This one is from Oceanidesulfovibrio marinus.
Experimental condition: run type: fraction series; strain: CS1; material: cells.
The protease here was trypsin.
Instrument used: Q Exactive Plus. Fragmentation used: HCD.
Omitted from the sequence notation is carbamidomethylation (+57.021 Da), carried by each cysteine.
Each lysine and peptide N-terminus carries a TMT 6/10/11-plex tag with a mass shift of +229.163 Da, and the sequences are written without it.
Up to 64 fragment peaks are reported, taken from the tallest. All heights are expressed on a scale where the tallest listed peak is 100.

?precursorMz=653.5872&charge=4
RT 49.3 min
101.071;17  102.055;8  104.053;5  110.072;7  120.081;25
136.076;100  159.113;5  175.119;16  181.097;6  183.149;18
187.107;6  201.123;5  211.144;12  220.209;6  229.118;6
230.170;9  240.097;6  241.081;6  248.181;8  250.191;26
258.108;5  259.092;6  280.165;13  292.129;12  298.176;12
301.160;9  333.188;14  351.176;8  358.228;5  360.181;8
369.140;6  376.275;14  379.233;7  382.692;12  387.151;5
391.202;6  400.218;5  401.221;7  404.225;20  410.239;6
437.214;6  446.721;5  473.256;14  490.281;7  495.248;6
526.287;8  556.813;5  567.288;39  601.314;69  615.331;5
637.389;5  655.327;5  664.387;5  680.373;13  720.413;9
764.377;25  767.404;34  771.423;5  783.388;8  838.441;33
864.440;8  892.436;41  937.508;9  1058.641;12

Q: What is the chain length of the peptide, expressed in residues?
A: Peptide length = 21 residues.

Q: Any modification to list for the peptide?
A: No modification to report.

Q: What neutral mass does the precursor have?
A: Mass (neutral) 2610.320 Da, computed as (m/z − 1.00728) × 4.

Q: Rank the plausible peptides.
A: QDQYQPLSVEEQVASLYAGTR [very strong]

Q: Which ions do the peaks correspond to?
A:
ion	m/z
y1	175.119
y3	333.188
y4	404.225
y5	567.288
y6	680.373
y7	767.404
y8	838.441
y9	937.508
b1	358.228
b2	473.256
b3	601.314
b4	764.377
b5	892.436
a5	864.440
int. SV-CO	159.113
int. PL-CO	183.149
int. SV	187.107
int. LS	201.123
int. PL	211.144
int. VE	229.118
int. EQ-H2O	240.097
int. EE-H2O	241.081
int. EQ	258.108
int. EE	259.092
int. PLS-H2O	280.165
int. QY	292.129
int. PLS	298.176
int. EEQ-H2O	369.140
int. EEQ	387.151
int. PLSVE	526.287
int. PLSVEE	655.327
Imm-Q	101.071
Imm-E	102.055
Imm-Y	136.076
intact tag	230.170

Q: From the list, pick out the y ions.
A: y1, y3, y4, y5, y6, y7, y8 and y9.

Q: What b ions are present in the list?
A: b1, b2, b3, b4 and b5.

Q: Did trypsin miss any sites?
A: Zero missed sites.